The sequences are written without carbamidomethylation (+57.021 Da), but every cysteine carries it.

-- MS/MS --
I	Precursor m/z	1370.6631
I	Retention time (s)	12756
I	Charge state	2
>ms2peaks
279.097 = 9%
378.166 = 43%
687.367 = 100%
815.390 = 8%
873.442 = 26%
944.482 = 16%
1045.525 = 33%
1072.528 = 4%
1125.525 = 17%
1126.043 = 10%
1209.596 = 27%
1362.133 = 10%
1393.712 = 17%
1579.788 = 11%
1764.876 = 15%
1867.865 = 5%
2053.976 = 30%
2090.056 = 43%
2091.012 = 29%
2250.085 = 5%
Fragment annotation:
279.10,b2
378.17,b3
687.37,y6
873.44,y7
944.48,y8
1045.53,y18²⁺
1072.53,y9
1125.53,y19²⁺
1209.60,y10
1362.13,parent-NH3²⁺
1393.71,y12
1579.79,y13
1764.88,y15
1867.87,b16
2053.98,b17
2090.06,y18
2250.09,y19
Putative peptide: YDVICPLDNAWALHQAWPNSELK
Reliability: 99%
Not ruled out: n/a
PTMs: only the fixed ones
Formula: C125H182N32O36S
Theoretical neutral mass: 2739.3115 Da
Explained intensity: 90%
Cleavages seen: 12 of 22
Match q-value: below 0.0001
Taxon: Pseudomonas putida
Precursor neutral mass: 2739.312 Da

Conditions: The biological source of the sample is Pseudomonas putida KT2440. Recorded for this sample: strain: PaW85 (KT2440 isogenic); material: whole cells; genotype: wild type; medium: M9 glucose + casamino acids; time: mid-log phase. The digestion used trypsin. Data were collected on LTQ Orbitrap XL.